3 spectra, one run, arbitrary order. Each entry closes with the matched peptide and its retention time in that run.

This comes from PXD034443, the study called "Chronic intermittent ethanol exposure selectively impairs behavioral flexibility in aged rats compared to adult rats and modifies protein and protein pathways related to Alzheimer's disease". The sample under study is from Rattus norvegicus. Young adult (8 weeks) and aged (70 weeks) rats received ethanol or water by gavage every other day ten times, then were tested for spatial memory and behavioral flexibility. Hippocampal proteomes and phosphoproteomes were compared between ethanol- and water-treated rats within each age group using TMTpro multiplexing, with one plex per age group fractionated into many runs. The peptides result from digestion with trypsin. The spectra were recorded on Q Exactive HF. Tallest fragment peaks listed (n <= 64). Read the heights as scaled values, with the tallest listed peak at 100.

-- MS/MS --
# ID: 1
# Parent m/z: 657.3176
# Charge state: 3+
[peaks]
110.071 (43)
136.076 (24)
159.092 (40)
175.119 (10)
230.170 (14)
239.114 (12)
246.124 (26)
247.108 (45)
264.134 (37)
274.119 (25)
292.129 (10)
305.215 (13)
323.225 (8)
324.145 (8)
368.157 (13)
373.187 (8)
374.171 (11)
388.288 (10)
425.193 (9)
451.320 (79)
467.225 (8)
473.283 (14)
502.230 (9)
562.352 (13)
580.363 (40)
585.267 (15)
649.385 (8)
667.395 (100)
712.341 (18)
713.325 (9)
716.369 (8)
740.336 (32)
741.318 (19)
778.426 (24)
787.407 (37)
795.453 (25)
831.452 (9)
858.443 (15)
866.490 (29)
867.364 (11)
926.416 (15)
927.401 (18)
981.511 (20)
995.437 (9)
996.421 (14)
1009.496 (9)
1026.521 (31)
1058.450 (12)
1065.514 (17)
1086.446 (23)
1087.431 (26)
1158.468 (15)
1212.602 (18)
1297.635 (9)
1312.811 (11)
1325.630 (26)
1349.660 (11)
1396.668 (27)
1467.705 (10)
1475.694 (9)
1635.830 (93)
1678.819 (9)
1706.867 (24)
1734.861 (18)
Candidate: QYVETHWC[+57.0215]AQSEK[+304.2071]
Confidence: 0.99
Labelled peaks: 451.32 y1+ +K[+304.2071] | 580.36 y2+ +E | 667.40 y3+ +S | 795.45 y4+ +Q | 866.49 y5+ +A | 1026.52 y6+ +C[+57.0215] | 1212.60 y7+ +W | 1349.66 y8+ +H | 1678.82 y11+ +VET | 292.13 b2+ +QY | 562.35 y2-H2O+ | 649.39 y3-H2O+ | 778.43 y4-NH3+ | 1009.50 y6-NH3+ | 274.12 b2-H2O+ | 373.19 b3-H2O+ | 374.17 b3-NH3+ | 502.23 b4-H2O+ | 740.34 b6-H2O+ | 741.32 b6-NH3+ | 926.42 b7-H2O+ | 927.40 b7-NH3+ | 1086.45 b8-H2O+ | 1087.43 b8-NH3+ | 1158.47 b9-NH3+ | 264.13 a2+ | 239.11 internal TH | 324.15 internal HW | 368.16 internal ETH | 425.19 internal THW | 467.23 internal VETH | 110.07 imm. H | 136.08 imm. Y | 159.09 imm. W | 305.22 intact tag
Retention time: 39.4 min

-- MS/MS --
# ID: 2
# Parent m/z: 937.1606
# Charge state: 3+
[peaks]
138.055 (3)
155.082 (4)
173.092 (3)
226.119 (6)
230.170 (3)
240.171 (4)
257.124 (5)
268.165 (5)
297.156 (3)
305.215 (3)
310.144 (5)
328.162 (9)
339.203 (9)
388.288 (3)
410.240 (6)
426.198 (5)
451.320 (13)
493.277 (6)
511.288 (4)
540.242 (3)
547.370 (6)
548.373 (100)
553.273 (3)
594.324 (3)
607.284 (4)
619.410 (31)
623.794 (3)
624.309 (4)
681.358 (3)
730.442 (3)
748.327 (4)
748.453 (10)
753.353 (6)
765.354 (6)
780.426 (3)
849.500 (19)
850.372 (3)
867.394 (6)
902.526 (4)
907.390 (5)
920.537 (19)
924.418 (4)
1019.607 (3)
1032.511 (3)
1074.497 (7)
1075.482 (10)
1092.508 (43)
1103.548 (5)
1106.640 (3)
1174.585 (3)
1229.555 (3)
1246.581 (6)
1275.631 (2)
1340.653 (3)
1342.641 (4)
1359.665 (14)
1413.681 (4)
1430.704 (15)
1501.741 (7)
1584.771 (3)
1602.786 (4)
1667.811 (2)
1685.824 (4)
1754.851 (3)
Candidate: QGAAPQAENGPAPGLAATTSVATEAPK[+304.2071]
Confidence: 0.99
Labelled peaks: 451.32 y1+ +K[+304.2071] | 548.37 y2+ +P | 619.41 y3+ +A | 748.45 y4+ +E | 849.50 y5+ +T | 920.54 y6+ +A | 1019.61 y7+ +V | 1106.64 y8+ +S | 257.12 b3+ +QGA | 328.16 b4+ +A | 553.27 b6+ +PQ | 624.31 b7+ +A | 753.35 b8+ +E | 867.39 b9+ +N | 924.42 b10+ +G | 1092.51 b12+ +PA | 1246.58 b14+ +PG | 1359.67 b15+ +L | 1430.70 b16+ +A | 1501.74 b17+ +A | 1602.79 b18+ +T | 730.44 y4-H2O+ | 902.53 y6-H2O+ | 607.28 b7-NH3+ | 850.37 b9-NH3+ | 907.39 b10-NH3+ | 1074.50 b12-H2O+ | 1075.48 b12-NH3+ | 1229.56 b14-NH3+ | 1342.64 b15-NH3+ | 1413.68 b16-NH3+ | 1584.77 b18-H2O+ | 1685.82 b19-H2O+ | 155.08 internal GP | 173.09 internal AT | 226.12 internal PQ | 268.17 internal PGL | 297.16 internal APQ | 339.20 internal APGL | 410.24 internal PGLAA | 426.20 internal PQAE | 511.29 internal PGLAAT | 540.24 internal PQAEN | 305.22 intact tag
Retention time: 63.0 min

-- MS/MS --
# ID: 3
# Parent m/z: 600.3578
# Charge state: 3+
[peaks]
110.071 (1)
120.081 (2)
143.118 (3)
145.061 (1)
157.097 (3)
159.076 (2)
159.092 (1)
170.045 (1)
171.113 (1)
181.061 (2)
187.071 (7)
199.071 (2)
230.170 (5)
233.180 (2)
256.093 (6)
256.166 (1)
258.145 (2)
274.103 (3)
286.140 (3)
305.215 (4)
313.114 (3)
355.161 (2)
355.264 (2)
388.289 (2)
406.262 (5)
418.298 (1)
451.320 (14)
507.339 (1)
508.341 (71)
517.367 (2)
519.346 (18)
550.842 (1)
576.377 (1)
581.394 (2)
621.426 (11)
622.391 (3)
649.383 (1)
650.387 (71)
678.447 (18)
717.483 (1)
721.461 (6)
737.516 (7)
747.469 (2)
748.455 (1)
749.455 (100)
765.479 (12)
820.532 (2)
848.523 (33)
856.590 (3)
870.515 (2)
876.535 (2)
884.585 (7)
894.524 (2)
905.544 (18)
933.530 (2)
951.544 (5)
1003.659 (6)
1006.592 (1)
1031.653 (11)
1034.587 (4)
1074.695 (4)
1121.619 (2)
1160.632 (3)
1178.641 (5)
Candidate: [+304.2071]-TLMVVGESGLGK[+304.2071]
Confidence: 0.99
Labelled peaks: 451.32 y1+ +K[+304.2071] | 508.34 y2+ +G | 621.43 y3+ +L | 678.45 y4+ +G | 765.48 y5+ +S | 894.52 y6+ +E | 951.54 y7+ +G | 406.26 b1+ +[+304.2071]-T | 519.35 b2+ +L | 650.39 b3+ +M | 749.46 b4+ +V | 848.52 b5+ +V | 905.54 b6+ +G | 1034.59 b7+ +E | 1121.62 b8+ +S | 1178.64 b9+ +G | 747.47 y5-H2O+ | 748.46 y5-NH3+ | 933.53 y7-H2O+ | 1160.63 b9-H2O+ | 622.39 a3+ | 721.46 a4+ | 820.53 a5+ | 1006.59 a7+ | 143.12 internal GL-CO | 145.06 internal SG | 157.10 internal VG | 159.08 internal GE-CO | 171.11 internal GL | 187.07 internal GE | 256.09 internal GES-H2O | 256.17 internal VVG | 258.15 internal SGL | 274.10 internal GES | 286.14 internal VGE | 305.22 intact tag
Retention time: 78.3 min